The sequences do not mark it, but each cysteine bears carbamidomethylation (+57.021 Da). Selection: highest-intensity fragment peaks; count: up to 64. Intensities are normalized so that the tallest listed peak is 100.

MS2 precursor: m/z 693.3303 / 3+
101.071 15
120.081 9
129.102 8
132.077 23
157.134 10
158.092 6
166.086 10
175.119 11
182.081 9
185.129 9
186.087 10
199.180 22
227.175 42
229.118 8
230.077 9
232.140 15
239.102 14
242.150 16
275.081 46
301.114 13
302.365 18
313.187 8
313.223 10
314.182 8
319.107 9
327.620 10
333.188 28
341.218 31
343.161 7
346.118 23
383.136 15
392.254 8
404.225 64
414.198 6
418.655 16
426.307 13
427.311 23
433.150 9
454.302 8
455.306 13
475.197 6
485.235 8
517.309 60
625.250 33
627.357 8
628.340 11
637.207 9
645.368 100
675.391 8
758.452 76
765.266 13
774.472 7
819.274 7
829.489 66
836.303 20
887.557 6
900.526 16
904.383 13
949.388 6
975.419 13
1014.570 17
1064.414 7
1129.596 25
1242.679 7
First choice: NCASGM(+15.99)QALDNAAIQIATGR [confident]
Mods: oxidation on M6; Elemental formula: C82H140N28O31S2; Calculated monoisotopic mass: 2076.9681 Da; Error: +0.5 ppm; Intensity explained: 66%; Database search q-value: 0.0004; Observed mass: 2076.969 Da; Order taken from the database: N1-C2, G5-M6
Annotation:
y1 175.119
y2 232.140
y3 333.188
y4 404.225
y5 517.309
y6 645.368
y7 758.452
y8 829.489
y9 900.526
y10 1014.570
y11 1129.596
y12 1242.679
b2 275.081
b3 346.118
b4 433.150
b6 637.207
b7 765.266
b8 836.303
b9 949.388
b10 1064.414
y1-NH3 158.092
y6-H2O 627.357
y6-NH3 628.340
y6-H2O++ 314.182
b8-NH3 819.274
int AL-CO 157.134
int AL 185.129
int NA 186.087
int LD 229.118
int DN 230.077
int IQ 242.150
int DNA 301.114
int QAL 313.187
int CAS 319.107
int LDN 343.161
int ALDN 414.198
Imm-Q 101.071

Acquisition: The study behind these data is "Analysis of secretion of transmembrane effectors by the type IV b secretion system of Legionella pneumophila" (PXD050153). The sample derives from Legionella pneumophila. Digest: trypsin. Spectra from Q Exactive, fragmentation method HCD.